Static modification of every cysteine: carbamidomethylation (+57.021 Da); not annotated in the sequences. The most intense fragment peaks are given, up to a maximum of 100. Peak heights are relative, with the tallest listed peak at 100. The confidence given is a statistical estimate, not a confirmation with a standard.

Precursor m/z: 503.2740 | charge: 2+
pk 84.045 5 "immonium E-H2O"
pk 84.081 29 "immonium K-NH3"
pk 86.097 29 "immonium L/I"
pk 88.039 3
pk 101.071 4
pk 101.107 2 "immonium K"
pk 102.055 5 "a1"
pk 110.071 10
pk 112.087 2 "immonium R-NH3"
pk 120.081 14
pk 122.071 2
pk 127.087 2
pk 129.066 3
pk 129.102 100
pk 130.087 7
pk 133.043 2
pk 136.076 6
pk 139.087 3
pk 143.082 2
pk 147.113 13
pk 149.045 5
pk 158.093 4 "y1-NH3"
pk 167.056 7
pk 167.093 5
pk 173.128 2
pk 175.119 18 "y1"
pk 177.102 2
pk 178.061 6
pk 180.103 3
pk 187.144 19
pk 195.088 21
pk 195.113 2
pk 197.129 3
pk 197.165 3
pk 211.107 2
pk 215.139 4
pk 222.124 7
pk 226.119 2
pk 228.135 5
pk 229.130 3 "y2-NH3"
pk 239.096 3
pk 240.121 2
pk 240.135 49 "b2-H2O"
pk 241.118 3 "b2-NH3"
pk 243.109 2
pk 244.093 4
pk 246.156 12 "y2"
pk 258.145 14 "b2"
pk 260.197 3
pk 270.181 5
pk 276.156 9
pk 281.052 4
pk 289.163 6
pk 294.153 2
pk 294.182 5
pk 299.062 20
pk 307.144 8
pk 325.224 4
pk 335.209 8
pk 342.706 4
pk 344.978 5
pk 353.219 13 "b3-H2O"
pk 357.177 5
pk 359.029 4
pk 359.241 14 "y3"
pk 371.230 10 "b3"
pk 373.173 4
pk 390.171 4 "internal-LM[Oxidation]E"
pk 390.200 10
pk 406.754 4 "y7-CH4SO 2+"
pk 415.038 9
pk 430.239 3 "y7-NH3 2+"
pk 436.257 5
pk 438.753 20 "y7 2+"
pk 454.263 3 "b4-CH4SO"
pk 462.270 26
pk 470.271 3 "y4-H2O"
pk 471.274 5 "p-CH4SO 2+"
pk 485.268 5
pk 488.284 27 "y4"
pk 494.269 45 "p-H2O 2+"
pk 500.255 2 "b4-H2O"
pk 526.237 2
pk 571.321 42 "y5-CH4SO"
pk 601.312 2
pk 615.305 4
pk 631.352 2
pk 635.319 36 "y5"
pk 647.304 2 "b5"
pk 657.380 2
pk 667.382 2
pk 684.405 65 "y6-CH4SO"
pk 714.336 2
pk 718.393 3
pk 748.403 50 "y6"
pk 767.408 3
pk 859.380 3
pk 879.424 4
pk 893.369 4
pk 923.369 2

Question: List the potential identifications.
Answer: EKLM[Oxidation]EIAR (99%)

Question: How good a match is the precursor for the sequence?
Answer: The theoretical m/z is 503.2735, which gives an error of +1.0 ppm.

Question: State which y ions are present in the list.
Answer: y1, y2, y3, y4, y5, y6 and y7.

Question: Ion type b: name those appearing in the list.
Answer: b2, b3 and b5.